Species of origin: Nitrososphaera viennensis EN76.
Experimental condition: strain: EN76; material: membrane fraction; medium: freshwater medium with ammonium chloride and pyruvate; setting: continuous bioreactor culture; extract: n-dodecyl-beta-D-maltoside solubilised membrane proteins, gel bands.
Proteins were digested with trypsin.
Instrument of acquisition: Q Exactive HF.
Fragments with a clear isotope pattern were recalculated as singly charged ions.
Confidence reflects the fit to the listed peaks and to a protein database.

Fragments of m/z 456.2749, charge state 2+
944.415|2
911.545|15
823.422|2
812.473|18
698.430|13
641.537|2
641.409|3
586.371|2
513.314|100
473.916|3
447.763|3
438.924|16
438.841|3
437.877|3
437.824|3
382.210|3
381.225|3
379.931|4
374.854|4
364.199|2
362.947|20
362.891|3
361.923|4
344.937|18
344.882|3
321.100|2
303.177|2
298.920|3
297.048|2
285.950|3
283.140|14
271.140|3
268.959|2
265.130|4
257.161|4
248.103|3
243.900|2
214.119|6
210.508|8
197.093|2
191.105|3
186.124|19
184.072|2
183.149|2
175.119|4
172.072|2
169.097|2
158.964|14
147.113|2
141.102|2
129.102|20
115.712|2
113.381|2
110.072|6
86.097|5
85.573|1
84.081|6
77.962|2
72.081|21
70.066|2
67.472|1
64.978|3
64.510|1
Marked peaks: 175.119 y1 +R, 303.177 y3 +AG, 513.314 y5 +PI, 257.161 y5++, 641.409 y6 +K, 698.430 y7 +G, 812.473 y8 +N, 214.119 b2 +VN, 271.140 b3 +G, 197.093 b2-NH3, 381.225 b4-H2O, 382.210 b4-NH3, 186.124 a2, 447.763 precursor-NH3++, 911.545 precursor, 172.072 int. NG, 70.066 P immonium, 72.081 V immonium, 84.081 K-NH3 immonium, 86.097 L/I immonium
Interpretation: VNGKPIAGR 0.99
Modifications: none; Elemental formula: C39H70N14O11; Precursor mass error: +0.4 ppm; Explained intensity: 54%; Backbone bonds with an ion: 6 of 8; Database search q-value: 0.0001; From protein: Peptidase (NVIE_000010, A0A060HLW8); Taxon: Nitrososphaera viennensis; Residues the ladder does not order: P5-I6, A7-G8